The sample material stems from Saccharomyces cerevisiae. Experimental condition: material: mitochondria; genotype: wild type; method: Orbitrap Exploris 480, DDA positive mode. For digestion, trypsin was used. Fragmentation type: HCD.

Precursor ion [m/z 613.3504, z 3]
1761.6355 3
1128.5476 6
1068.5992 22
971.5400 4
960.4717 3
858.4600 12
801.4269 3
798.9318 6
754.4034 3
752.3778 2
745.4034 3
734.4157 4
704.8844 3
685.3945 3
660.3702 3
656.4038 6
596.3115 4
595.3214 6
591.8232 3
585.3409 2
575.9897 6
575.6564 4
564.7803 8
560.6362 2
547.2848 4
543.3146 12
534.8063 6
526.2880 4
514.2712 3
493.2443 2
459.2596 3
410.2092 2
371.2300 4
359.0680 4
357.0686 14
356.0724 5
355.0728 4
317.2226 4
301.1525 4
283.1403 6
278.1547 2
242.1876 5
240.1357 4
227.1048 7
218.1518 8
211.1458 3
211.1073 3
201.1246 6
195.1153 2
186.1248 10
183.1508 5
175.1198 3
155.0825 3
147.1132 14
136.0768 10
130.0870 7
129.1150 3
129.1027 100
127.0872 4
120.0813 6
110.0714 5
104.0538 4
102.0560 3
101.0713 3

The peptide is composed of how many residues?
A total of 17 residues.

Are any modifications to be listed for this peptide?
No, there is none to report.

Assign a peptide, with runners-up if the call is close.
IKEVDGKPLSDLPEVAK
Estimated confidence: confident, 99%

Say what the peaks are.
147.1132 → y1
218.1518 → y2
317.2226 → y3
543.3146 → y5
656.4038 → y6
858.4600 → y8
971.5400 → y9
1068.5992 → y10
534.8063 → y10 2+
734.4157 → y14 2+
798.9318 → y15 2+
575.6564 → y16 3+
242.1876 → b2
371.2300 → b3
591.8232 → b11 2+
129.1027 → y1-H2O
130.0870 → y1-NH3
201.1246 → y2-NH3
526.2880 → y5-NH3
754.4034 → y7-NH3
301.1525 → int DGK
102.0560 → imm E
575.9897 → y16 3+ isotope